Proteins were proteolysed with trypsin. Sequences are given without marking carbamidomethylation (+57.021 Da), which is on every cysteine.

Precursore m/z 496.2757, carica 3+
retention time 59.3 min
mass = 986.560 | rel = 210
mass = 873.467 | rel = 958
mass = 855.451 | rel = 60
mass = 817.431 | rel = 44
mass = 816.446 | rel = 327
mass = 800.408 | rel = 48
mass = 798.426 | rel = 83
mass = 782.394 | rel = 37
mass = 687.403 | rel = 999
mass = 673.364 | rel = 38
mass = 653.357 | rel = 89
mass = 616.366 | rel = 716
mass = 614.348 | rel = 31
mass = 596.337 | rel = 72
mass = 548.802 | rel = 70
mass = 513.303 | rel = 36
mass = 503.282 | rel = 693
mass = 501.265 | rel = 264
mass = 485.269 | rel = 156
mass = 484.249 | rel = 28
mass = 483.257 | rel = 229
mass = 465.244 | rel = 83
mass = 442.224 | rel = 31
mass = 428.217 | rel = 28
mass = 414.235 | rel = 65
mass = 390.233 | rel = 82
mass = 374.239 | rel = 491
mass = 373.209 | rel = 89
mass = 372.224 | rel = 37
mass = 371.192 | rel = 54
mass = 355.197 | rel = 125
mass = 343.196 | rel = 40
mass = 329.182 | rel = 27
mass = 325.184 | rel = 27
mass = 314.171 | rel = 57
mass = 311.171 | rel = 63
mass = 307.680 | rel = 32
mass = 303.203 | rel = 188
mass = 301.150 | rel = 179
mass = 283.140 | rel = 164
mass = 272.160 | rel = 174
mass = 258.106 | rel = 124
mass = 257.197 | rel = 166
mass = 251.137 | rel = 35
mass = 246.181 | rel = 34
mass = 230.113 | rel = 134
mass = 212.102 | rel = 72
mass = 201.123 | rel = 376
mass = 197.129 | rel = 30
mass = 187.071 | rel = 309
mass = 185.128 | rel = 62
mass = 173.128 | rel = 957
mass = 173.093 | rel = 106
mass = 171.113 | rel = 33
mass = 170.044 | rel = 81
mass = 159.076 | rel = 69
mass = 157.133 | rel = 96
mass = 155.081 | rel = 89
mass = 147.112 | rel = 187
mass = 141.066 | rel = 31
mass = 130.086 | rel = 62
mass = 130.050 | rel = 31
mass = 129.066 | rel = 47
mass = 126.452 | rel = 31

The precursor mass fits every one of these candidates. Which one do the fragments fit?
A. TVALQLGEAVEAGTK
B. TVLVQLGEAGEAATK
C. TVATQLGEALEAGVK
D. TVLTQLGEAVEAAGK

C, peptide TVATQLGEALEAGVK. Count of matched b and y ions: 4 for A, 3 for B, 16 for C and 2 for D.

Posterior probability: 0.99
Assigned peaks: [(129.066, "int. AG"), (130.086, "y1-NH3+"), (147.112, "y1+"), (155.081, "int. AT-H2O"), (157.133, "int. AL-CO"), (159.076, "int. GE-CO"), (171.113, "int. VA"), (173.093, "int. AT"), (173.128, "a2+"), (185.128, "int. AL"), (187.071, "int. GE"), (201.123, "b2+"), (212.102, "int. TQ-H2O"), (230.113, "int. TQ"), (246.181, "y2+"), (258.106, "int. GEA"), (272.160, "b3+"), (283.140, "int. ATQ-H2O"), (301.150, "int. ATQ"), (303.203, "y3+"), (314.171, "int. EAL"), (325.184, "int. TQL-H2O"), (343.196, "int. TQL"), (355.197, "b4-H2O+"), (371.192, "int. LGEA"), (373.209, "b4+"), (374.239, "y4+"), (414.235, "int. ATQL"), (483.257, "b5-H2O+"), (485.269, "y5-H2O+"), (501.265, "b5+"), (503.282, "y5+"), (548.802, "y11-H2O++"), (596.337, "b6-H2O+"), (614.348, "b6+"), (616.366, "y6+"), (653.357, "b7-H2O+"), (687.403, "y7+"), (800.408, "b8+"), (816.446, "y8+"), (855.451, "y9-H2O+"), (873.467, "y9+"), (986.560, "y10+")]